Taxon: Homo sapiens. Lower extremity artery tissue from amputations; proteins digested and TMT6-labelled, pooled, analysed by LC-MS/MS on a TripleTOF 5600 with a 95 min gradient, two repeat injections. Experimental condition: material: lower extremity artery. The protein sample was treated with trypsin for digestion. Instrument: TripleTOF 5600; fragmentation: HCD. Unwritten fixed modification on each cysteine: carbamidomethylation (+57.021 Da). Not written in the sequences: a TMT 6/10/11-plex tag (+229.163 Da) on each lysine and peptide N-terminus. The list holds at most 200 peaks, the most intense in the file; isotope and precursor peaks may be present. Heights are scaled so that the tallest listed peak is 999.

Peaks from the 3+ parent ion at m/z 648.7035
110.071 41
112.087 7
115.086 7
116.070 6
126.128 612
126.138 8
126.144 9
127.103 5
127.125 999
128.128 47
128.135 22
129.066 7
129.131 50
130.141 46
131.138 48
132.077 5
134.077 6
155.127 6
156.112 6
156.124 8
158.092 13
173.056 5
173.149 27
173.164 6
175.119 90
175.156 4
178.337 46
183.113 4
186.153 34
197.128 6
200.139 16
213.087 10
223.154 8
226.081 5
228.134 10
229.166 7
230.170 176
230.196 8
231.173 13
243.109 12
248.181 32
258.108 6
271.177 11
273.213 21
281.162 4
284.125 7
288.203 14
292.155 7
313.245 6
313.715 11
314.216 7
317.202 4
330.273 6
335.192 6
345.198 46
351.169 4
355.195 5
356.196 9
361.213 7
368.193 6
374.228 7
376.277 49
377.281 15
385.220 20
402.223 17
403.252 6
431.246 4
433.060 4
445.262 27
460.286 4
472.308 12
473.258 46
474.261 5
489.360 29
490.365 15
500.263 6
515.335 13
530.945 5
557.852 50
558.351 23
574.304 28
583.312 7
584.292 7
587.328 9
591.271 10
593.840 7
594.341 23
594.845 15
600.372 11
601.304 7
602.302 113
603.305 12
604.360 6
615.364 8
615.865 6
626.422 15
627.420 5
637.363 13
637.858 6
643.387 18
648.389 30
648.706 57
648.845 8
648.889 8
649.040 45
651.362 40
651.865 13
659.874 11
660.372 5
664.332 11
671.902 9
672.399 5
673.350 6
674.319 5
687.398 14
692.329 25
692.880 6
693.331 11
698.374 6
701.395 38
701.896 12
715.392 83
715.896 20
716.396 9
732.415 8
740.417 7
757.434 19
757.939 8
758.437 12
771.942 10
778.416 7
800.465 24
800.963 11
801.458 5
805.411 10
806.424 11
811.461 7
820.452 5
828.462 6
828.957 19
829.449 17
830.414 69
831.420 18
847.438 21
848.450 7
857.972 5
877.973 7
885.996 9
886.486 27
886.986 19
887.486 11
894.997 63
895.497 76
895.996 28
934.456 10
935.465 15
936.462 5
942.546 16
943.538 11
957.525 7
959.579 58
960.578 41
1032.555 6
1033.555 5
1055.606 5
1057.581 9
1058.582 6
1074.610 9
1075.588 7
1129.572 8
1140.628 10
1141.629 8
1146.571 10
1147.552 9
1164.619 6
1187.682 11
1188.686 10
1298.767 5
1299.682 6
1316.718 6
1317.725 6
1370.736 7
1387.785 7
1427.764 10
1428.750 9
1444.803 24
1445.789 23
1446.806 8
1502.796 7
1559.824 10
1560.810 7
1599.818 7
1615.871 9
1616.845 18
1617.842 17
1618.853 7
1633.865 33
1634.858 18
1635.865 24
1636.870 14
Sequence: DGAEIDKNQINIR
Confidence: 99%
PTMs: only the fixed ones
Calculated monoisotopic mass: 1943.0842 Da
Error: +2.3 ppm
Intensity explained: 64%
Bonds covered: 12 of 12
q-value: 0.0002
From protein: Myosin-binding protein C, slow-type (MYBPC1, Q00872)
Residues the ladder does not order: none
What each peak is:
- 112.087: immonium R-NH3
- 126.128: reporter
- 127.125: reporter
- 128.128: reporter
- 128.135: reporter
- 129.131: reporter
- 130.141: reporter
- 131.138: reporter
- 158.092: y1-NH3
- 175.119: y1
- 230.170: tag ion
- 231.173: tag ion iso1
- 258.108: internal GAE
- 271.177: y2-NH3
- 288.203: y2
- 317.202: a1
- 345.198: b1
- 356.196: internal NQI
- 374.228: a2
- 385.220: y3-NH3
- 402.223: b2
- 445.262: a3
- 473.258: b3
- 474.261: b3 iso1
- 515.335: y4
- 557.852: y7++
- 558.351: y7++ iso1
- 574.304: a4
- 584.292: b4-H2O
- 594.341: b7++
- 594.845: b7++ iso1
- 600.372: internal KNQ
- 602.302: b4
- 603.305: b4 iso1
- 615.364: y8++
- 615.865: y8++ iso1
- 643.387: y5
- 648.706: precursor+++
- 649.040: precursor+++ iso1
- 651.362: b8++
- 651.865: b8++ iso1
- 671.902: y9++
- 672.399: y9++ iso1
- 715.392: b5
- 716.396: b5 iso1
- 740.417: y6-NH3
- 757.434: y6
- 758.437: y6 iso1
- 771.942: b10++
- 800.465: y12++
- 800.963: y12++ iso1
- 801.458: y12++ iso2
- 820.452: b11-NH3++
- 828.957: b11++
- 830.414: b6
- 831.420: b6 iso1
- 1187.682: b7
- 1188.686: b7 iso1